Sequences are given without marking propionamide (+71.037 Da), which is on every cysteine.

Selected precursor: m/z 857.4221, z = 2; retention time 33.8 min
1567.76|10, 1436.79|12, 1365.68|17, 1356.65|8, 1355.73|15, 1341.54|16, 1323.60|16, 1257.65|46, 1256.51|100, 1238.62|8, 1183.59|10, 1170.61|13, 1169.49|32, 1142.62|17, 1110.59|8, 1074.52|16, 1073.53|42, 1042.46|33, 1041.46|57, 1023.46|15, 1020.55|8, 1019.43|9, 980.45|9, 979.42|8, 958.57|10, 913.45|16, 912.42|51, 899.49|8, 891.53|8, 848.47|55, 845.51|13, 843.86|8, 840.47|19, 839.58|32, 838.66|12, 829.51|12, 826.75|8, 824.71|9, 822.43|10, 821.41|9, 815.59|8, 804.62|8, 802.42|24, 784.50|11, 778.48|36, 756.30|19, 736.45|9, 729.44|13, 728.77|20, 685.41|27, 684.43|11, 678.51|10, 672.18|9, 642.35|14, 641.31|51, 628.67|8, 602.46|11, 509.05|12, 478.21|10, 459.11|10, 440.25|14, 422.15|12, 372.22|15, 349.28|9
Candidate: GTVTVSKEGVDYEAMK
Chance of being right: 0.99
Other possibilities: none close
Modifications: none | Precursor error: +0.3 ppm | Bond coverage: 13 of 15 | Observed mass: 1712.830 Da
Peak identities:
mz,ion
1256.51,y11
1041.46,y9
848.47,precursor-H2O++
641.31,y5
912.42,y8
1257.65,y11 iso1
1073.53,b11
778.48,y14++
1042.46,y9 iso1
1169.49,y10
802.42,b8
728.77,y13++
756.30,y6
1365.68,b13
1074.52,b11 iso1
913.45,y8 iso1
1355.73,y12
1023.46,y9-H2O
440.25,b5-H2O
642.35,y5 iso1
1170.61,y10 iso1
1436.79,b14
784.50,b8-H2O or b15++
478.21,y4
958.57,b10
1567.76,b15
678.51,y12++
349.28,y3
1356.65,y12 iso1

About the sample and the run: Experimental condition: run type: fraction series; organism: Methanosaeta and Candidatus Velamenicoccus archaeovorus (enrichment culture); material: cells; medium: methanogenic medium with limonene as carbon source; fraction: gel slice 10. The digesting enzyme was trypsin. Instrument and fragmentation method: LTQ Orbitrap Velos, CID. Fragment tolerance: 0.5 m/z.